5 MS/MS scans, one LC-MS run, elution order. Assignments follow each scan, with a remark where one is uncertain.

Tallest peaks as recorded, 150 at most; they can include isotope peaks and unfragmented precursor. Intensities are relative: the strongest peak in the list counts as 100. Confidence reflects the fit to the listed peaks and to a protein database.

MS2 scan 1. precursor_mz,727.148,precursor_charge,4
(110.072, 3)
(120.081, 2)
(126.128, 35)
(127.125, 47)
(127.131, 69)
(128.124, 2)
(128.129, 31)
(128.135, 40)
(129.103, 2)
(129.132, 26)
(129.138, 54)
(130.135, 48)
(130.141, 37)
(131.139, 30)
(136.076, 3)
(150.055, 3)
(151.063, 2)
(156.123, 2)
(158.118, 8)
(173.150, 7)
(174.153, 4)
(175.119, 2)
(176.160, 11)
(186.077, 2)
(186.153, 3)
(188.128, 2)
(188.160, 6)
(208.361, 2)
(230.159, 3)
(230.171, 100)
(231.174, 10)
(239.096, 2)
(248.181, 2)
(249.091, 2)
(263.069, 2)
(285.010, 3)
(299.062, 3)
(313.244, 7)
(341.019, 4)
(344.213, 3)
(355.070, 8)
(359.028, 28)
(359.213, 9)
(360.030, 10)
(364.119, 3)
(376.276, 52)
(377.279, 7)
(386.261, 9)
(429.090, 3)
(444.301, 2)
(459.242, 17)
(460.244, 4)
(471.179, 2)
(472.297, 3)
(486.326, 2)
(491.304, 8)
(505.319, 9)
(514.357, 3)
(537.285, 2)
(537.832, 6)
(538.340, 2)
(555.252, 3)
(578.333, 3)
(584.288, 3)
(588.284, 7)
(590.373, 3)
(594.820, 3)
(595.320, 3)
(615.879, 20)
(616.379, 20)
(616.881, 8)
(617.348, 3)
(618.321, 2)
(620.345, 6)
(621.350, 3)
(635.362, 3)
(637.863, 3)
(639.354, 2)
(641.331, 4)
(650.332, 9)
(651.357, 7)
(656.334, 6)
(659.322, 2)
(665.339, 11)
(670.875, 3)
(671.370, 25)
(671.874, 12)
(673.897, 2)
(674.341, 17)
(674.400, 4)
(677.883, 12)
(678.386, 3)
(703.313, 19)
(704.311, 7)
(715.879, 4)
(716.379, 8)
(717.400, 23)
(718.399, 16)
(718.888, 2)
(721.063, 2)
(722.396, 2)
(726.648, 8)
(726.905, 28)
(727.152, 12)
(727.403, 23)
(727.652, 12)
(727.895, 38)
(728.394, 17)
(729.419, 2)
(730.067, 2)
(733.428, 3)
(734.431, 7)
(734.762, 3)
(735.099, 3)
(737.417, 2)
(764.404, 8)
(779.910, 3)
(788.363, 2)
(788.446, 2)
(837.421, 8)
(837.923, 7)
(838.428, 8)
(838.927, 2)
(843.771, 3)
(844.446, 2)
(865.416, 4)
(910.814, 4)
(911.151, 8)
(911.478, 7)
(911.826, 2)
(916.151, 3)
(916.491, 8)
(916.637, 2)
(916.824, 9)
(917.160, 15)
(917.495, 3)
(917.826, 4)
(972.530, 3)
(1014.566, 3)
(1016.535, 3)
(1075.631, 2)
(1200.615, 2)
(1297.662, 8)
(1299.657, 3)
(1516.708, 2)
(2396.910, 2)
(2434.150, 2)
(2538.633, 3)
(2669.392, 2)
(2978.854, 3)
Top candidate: [+229.1629]-NDEDQK[+229.1629]IEQDGVK[+229.1629]PEDK[+229.1629] as its M+2 isotope (90%)
Mods: a TMT 6/10/11-plex tag on the N-terminus, a TMT 6/10/11-plex tag on K6, a TMT 6/10/11-plex tag on K13 and a TMT 6/10/11-plex tag on K17 | Elemental formula: C113[13C]16H211N27[15N]4O43 | Explained intensity: 63% | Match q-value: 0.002 | Residues whose order the peaks leave open: Q5-K6, G11-V12
Assigned peaks: 126.13 tag reporter; 127.13 tag reporter; 127.13 tag reporter; 128.12 tag reporter; 128.13 tag reporter; 128.14 tag reporter; 129.13 tag reporter; 129.14 tag reporter; 130.14 tag reporter; 130.14 tag reporter; 131.14 tag reporter; 230.17 whole tag; 231.17 whole tag 13C; 344.21 b1+; 376.28 y1+; 377.28 y1+ 13C; 459.24 b2+; 460.24 b2+ 13C; 491.30 y2+; 514.36 int. GVK[+229.1629]; 537.83 y5++; 588.28 b3+; 594.82 b6++; 595.32 b6++ 13C; 615.88 y7++; 616.38 y7++ 13C; 616.88 y7++ 13C2; 620.35 y3+; 621.35 y3+ 13C; 651.36 b7++; 703.31 b4+; 704.31 b4+ 13C; 715.88 b8++; 716.38 b8++ 13C; 717.40 y4+; 718.40 y4+ 13C; 722.40 p-NH3++++; 726.65 p++++; 726.91 p++++ 13C; 727.15 p++++ 13C2; 727.40 p++++ 13C3; 734.43 y13+++; 734.76 y13+++ 13C; 735.10 y13+++ 13C2; 737.42 y9++; 779.91 b9++; 837.42 b10++; 837.92 b10++ 13C; 838.43 b10++ 13C2; 838.93 b10++ 13C3

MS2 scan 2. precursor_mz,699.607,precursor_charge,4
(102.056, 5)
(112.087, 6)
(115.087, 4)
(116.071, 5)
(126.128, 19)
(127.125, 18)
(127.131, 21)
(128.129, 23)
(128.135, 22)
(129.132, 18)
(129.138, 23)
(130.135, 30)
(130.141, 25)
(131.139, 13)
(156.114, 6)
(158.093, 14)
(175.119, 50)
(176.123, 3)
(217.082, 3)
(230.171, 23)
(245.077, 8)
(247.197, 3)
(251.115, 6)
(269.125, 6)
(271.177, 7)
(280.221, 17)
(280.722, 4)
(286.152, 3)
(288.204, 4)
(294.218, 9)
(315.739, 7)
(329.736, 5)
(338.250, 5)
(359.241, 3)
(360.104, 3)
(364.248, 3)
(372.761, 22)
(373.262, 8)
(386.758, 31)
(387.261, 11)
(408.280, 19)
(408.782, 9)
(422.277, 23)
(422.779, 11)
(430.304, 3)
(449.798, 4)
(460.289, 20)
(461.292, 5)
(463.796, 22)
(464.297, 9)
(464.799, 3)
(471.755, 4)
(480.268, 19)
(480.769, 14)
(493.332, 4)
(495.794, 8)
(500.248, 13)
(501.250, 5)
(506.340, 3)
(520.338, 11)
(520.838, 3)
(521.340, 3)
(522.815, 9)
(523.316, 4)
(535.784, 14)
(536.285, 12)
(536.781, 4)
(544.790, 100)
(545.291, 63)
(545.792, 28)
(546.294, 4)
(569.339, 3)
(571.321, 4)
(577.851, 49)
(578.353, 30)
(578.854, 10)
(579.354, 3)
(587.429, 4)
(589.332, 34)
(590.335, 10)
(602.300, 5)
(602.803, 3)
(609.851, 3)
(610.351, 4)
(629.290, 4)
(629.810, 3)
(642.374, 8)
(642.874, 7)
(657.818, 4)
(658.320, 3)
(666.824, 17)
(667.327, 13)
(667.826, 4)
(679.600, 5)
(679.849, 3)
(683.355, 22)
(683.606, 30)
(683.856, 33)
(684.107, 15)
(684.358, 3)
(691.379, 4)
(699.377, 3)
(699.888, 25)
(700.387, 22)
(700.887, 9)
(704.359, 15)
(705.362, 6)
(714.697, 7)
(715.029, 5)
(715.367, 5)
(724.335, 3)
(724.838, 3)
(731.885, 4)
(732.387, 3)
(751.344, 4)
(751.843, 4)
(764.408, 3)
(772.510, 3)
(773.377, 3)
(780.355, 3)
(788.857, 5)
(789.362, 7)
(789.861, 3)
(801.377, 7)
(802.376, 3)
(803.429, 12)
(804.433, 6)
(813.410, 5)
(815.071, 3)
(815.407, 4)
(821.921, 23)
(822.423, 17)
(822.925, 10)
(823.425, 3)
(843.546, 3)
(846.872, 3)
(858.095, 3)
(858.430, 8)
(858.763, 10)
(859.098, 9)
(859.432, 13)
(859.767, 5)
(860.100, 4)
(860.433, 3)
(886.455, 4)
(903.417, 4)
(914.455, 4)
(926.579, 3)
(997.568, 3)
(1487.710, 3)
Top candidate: [+229.1629]-K[+229.1629]ANAM[+15.9949]LDEDEDERVDETALR as its M+1 isotope (99%)
Mods: a TMT 6/10/11-plex tag on the N-terminus, a TMT 6/10/11-plex tag on K1 and oxidation on M5 | Elemental formula: C109[13C]8H194N30[15N]2O44S | Explained intensity: 64% | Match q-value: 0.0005 | Residues whose order the peaks leave open: L6-D7
Assigned peaks: 102.06 imm E; 112.09 imm R-NH3; 126.13 tag reporter; 127.13 tag reporter; 127.13 tag reporter; 128.13 tag reporter; 128.14 tag reporter; 129.13 tag reporter; 129.14 tag reporter; 130.14 tag reporter; 130.14 tag reporter; 131.14 tag reporter; 158.09 y1-NH3+; 175.12 y1+; 176.12 y1+ 13C; 217.08 int. DE-CO; 230.17 whole tag; 245.08 int. DE; 271.18 y2-NH3+; 286.15 int. ER; 288.20 y2+; 294.22 b1++; 329.74 b2++; 359.24 y3+; 360.10 int. DED; 386.76 b3++; 387.26 b3++ 13C; 422.28 b4++; 422.78 b4++ 13C; 460.29 y4+; 461.29 y4+ 13C; 471.76 y8-NH3++; 480.27 y8++; 480.77 y8++ 13C; 495.79 b5++; 500.25 int. DERV; 501.25 int. DERV 13C; 535.78 y9-H2O++; 536.29 y9-H2O++ 13C; 544.79 y9++; 545.29 y9++ 13C; 545.79 y9++ 13C2; 546.29 y9++ 13C3; 571.32 y5-H2O+; 587.43 b1+; 589.33 y5+; 590.34 y5+ 13C; 602.30 y10++; 602.80 y10++ 13C; 609.85 b7++; 610.35 b7++ 13C; 657.82 y11-H2O++; 658.32 y11-H2O++ 13C; 666.82 y11++; 667.33 y11++ 13C; 667.83 y11++ 13C2; 683.36 p-CH4SO++++; 683.61 p-CH4SO++++ 13C; 683.86 p-CH4SO++++ 13C2; 684.11 p-CH4SO++++ 13C3; 704.36 y6+; 705.36 y6+ 13C; 724.34 y12++; 724.84 y12++ 13C; 731.89 b9++; 732.39 b9++ 13C; 772.51 b3+; 788.86 y13++; 789.36 y13++ 13C; 789.86 y13++ 13C2; 803.43 y7+; 804.43 y7+ 13C; 843.55 b4+; 926.58 b5-CH4SO+

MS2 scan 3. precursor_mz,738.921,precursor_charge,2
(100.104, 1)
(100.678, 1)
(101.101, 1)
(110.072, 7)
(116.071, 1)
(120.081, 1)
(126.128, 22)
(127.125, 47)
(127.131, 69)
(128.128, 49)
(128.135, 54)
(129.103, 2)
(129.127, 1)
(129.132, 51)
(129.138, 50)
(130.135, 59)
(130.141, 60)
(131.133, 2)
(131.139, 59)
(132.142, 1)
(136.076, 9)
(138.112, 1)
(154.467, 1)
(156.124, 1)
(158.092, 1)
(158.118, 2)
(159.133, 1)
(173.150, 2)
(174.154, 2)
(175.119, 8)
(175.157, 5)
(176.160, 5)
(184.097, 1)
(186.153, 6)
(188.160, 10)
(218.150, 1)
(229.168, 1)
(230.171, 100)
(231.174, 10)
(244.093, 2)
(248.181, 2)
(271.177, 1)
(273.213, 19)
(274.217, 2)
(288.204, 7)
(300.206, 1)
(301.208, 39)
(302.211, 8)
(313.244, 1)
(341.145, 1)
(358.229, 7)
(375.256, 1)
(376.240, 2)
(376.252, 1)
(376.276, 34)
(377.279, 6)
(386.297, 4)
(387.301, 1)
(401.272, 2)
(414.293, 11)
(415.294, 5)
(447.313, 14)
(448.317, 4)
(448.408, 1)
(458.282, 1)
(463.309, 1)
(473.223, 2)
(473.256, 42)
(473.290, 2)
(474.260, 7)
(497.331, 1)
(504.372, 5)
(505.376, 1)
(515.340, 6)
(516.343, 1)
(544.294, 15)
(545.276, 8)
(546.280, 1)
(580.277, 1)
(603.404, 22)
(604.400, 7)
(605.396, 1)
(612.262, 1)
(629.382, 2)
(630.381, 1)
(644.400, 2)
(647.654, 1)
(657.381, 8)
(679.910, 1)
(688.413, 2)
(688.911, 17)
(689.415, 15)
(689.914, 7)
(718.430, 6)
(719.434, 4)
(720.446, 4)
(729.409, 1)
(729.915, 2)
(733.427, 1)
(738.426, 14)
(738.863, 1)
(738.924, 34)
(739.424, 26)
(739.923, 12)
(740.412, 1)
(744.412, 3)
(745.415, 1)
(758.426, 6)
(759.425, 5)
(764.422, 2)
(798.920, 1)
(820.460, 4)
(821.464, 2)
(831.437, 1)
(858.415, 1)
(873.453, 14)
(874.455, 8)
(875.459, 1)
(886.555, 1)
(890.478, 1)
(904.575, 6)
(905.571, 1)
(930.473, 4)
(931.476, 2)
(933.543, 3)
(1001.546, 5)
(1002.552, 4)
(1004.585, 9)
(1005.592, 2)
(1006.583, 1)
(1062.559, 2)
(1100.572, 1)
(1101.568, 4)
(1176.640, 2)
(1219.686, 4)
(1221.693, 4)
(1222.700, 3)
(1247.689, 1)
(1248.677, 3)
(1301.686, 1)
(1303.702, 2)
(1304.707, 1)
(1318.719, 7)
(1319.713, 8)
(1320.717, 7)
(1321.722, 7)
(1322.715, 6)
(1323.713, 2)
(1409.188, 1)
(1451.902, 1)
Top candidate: [+229.1629]-AGDALSEK[+100.0160]K[+229.1629] (90%)
Mods: a TMT 6/10/11-plex tag on the N-terminus, succinylation on K8 and a TMT 6/10/11-plex tag on K9 | Elemental formula: C58[13C]8H111N13[15N]2O22 | Explained intensity: 72% | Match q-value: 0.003 | Residues whose order the peaks leave open: none
Assigned peaks: 126.13 tag reporter; 127.13 tag reporter; 127.13 tag reporter; 128.13 tag reporter; 128.14 tag reporter; 129.13 tag reporter; 129.13 tag reporter; 129.14 tag reporter; 130.14 tag reporter; 130.14 tag reporter; 131.13 tag reporter; 131.14 tag reporter; 132.14 tag reporter 13C; 230.17 whole tag; 231.17 whole tag 13C; 244.09 int. GDA; 273.21 a1+; 274.22 a1+ 13C; 301.21 b1+; 302.21 b1+ 13C; 358.23 b2+; 376.28 y1+; 377.28 y1+ 13C; 473.26 b3+; 474.26 b3+ 13C; 544.29 b4+; 629.38 a5+; 630.38 a5+ 13C; 657.38 b5+; 729.92 p-H2O++; 733.43 y3+; 738.92 p++; 739.42 p++ 13C; 739.92 p++ 13C2; 744.41 b6+; 745.42 b6+ 13C; 820.46 y4+; 821.46 y4+ 13C; 873.45 b7+; 874.46 b7+ 13C; 875.46 b7+ 13C2; 933.54 y5+; 1004.59 y6+; 1005.59 y6+ 13C; 1101.57 b8+; 1176.64 y8+

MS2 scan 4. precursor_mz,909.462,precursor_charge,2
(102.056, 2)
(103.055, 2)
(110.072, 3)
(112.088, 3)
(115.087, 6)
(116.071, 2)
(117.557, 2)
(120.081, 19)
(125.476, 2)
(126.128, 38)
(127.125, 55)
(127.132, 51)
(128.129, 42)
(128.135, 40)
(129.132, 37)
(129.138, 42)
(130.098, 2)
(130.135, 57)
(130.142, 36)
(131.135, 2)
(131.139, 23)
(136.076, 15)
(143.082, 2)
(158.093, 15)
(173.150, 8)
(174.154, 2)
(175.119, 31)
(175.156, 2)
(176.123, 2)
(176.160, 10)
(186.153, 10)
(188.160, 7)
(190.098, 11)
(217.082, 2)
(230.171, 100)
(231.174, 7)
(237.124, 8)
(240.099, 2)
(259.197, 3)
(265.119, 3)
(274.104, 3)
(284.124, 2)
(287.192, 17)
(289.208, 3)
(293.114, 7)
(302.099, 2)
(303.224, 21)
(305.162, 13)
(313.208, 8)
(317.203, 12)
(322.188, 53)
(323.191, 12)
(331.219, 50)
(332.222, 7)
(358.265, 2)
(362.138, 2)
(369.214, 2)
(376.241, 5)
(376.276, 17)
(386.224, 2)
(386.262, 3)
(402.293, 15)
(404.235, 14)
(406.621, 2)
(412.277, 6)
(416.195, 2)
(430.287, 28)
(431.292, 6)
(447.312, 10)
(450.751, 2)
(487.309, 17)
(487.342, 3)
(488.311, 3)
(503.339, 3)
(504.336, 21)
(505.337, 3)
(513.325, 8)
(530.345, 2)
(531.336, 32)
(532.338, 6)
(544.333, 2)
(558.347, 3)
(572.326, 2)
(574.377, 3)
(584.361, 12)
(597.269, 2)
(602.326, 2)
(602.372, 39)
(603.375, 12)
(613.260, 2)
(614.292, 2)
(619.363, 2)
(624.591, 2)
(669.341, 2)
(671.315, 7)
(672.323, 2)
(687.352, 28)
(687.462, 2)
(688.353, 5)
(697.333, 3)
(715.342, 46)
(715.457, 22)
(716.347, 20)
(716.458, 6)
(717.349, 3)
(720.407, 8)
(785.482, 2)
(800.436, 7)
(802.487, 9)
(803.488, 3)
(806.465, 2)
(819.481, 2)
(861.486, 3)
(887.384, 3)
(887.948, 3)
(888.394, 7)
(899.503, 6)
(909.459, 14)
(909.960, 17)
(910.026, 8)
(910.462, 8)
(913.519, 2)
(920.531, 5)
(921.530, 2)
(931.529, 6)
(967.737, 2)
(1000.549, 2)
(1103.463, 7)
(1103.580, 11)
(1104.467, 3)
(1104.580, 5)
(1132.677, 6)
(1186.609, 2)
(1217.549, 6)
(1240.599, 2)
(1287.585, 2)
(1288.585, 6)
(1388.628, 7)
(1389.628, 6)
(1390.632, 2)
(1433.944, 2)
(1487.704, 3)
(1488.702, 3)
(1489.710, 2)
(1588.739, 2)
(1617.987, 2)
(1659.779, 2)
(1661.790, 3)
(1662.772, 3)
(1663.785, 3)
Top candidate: [+229.1629]-TVTALSEGDTYEFR (99%)
Mods: a TMT 6/10/11-plex tag on the N-terminus | Elemental formula: C77[13C]4H125N18[15N]O28 | Explained intensity: 76% | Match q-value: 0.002 | Residues whose order the peaks leave open: G8-D9, Y11-E12
Assigned peaks: 102.06 imm E; 112.09 imm R-NH3; 120.08 imm F; 126.13 tag reporter; 127.13 tag reporter; 127.13 tag reporter; 128.13 tag reporter; 128.14 tag reporter; 129.13 tag reporter; 129.14 tag reporter; 130.14 tag reporter; 130.14 tag reporter; 131.14 tag reporter; 131.14 tag reporter; 136.08 imm Y; 158.09 y1-NH3+; 175.12 y1+; 176.12 y1+ 13C; 217.08 int. SE; 230.17 whole tag; 231.17 whole tag 13C; 237.12 int. TY-CO; 265.12 int. TY; 274.10 int. SEG; 293.11 int. YE; 302.10 int. EGD; 303.22 a1+; 305.16 y2-NH3+; 322.19 y2+; 323.19 y2+ 13C; 331.22 b1+; 332.22 b1+ 13C; 402.29 a2+; 412.28 b2-H2O+; 430.29 b2+; 431.29 b2+ 13C; 503.34 a3+; 513.33 b3-H2O+; 531.34 b3+; 532.34 b3+ 13C; 574.38 a4+; 584.36 b4-H2O+; 597.27 y4-NH3+; 602.37 b4+; 603.38 b4+ 13C; 614.29 y4+; 687.46 a5+; 697.33 y5-H2O+; 715.34 y5+; 715.46 b5+; 716.35 y5+ 13C; 716.46 b5+ 13C; 717.35 y5+ 13C2; 802.49 b6+; 803.49 b6+ 13C; 887.38 y7+; 909.46 p++; 909.96 p++ 13C; 910.46 p++ 13C2; 913.52 b7-H2O+; 931.53 b7+; 1103.46 y9+; 1103.58 b9+; 1104.47 y9+ 13C; 1104.58 b9+ 13C; 1186.61 b10-H2O+; 1287.59 y11+; 1388.63 y12+; 1389.63 y12+ 13C; 1390.63 y12+ 13C2; 1487.70 y13+; 1488.70 y13+ 13C; 1489.71 y13+ 13C2

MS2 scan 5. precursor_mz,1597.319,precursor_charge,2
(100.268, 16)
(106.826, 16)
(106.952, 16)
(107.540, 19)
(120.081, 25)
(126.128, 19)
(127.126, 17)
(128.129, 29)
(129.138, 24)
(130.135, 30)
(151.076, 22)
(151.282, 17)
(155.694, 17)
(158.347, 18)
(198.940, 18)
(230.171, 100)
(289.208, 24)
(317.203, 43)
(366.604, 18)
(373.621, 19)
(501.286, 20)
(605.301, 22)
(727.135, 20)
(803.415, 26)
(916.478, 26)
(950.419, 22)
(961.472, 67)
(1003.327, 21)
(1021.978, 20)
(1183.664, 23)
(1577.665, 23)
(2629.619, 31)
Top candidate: [+229.1629]-SPSQSSLPAVVVETFSATVN[+0.9840]GAVEGSAGTGR as its M+1 isotope (60%)
Assigned peaks: 120.08 imm F; 126.13 tag reporter; 127.13 tag reporter; 128.13 tag reporter; 129.14 tag reporter; 130.14 tag reporter; 230.17 whole tag; 289.21 a1+; 317.20 b1+; 501.29 b3+; 605.30 y7+; 803.42 b6+; 916.48 b7+; 961.47 y11+; 1183.66 b10+

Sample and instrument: Organism: Mus musculus. Experimental condition: strain: C57BL/6 background; material: tibialis anterior muscle; health: mixed: healthy and Duchenne muscular dystrophy models; time: 80 weeks of age; multiplexed genotypes: wild type, mdx, mdx52 (3 mice each); fraction: IEF fraction 27. The digestion used trypsin. The spectra come from Q Exactive, and fragmentation was by HCD.